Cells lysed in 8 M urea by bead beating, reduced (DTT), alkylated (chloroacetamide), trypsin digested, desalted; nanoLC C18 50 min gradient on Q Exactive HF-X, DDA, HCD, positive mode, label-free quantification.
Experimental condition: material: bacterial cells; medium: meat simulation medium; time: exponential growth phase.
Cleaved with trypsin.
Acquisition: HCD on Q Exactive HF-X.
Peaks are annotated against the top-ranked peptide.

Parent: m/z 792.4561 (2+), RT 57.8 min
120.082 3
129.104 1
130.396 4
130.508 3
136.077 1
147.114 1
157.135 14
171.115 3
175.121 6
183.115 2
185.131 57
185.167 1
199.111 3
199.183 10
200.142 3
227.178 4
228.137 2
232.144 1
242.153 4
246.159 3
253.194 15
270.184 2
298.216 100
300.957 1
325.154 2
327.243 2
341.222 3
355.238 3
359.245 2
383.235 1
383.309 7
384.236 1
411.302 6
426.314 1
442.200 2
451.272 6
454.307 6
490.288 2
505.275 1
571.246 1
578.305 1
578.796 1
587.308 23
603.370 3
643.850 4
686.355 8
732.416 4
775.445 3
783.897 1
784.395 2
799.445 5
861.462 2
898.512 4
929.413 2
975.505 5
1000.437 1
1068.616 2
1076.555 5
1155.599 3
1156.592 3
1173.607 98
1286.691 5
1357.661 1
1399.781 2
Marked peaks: 175.12 (y1+) | 246.16 (y2+) | 359.25 (y3+) | 490.29 (y4+) | 603.37 (y5+) | 732.42 (y6+) | 861.46 (y7+) | 975.51 (y8+) | 1076.56 (y9+) | 1173.61 (y10+) | 587.31 (y10++) | 1286.69 (y11+) | 643.85 (y11++) | 1399.78 (y12+) | 185.13 (b2+) | 298.22 (b3+) | 411.30 (b4+) | 1155.60 (y10-H2O+) | 578.31 (y10-H2O++) | 578.80 (y10-NH3++) | 157.14 (a2+) | 383.31 (a4+) | 171.12 (PT-CO internal) | 199.11 (PT internal) | 199.18 (LL-CO internal) | 227.18 (LL internal) | 442.20 (PTNE internal) | 571.25 (PTNEE internal)
Match: ALLIPTNEELMIAR
How sure: 99%
Molecular formula: C70H122N18O21S
Bond coverage: 12 of 13
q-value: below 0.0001
Observed mass: 1582.898 Da
Residues whose order the peaks leave open: A1-L2